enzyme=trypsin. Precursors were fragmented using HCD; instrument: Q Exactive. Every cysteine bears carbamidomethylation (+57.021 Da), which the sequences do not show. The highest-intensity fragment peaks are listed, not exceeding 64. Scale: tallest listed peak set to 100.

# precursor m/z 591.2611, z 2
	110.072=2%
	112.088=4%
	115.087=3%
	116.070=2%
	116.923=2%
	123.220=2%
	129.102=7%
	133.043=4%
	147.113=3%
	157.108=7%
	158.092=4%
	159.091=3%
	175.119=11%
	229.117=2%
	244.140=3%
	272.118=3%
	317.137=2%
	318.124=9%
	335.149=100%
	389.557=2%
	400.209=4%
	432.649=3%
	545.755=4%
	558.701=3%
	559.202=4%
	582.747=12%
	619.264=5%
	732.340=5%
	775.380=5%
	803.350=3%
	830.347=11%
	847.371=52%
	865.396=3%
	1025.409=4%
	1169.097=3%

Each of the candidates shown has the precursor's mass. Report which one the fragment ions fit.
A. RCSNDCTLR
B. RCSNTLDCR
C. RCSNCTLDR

Answer B: RCSNTLDCR. The matched b and y ions number 4 for A, 8 for B and 4 for C.

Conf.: 99%
What each peak is:
y1	175.119
y2	335.149
y7	865.396
y8	1025.409
b2	317.137
b5	619.264
b6	732.340
b7	847.371
y1-H2O	157.108
y1-NH3	158.092
y2-NH3	318.124
b7-NH3	830.347
prec-NH3++	582.747
int. LD	229.117
imm. R-NH3	112.088
imm. C(cam)	133.043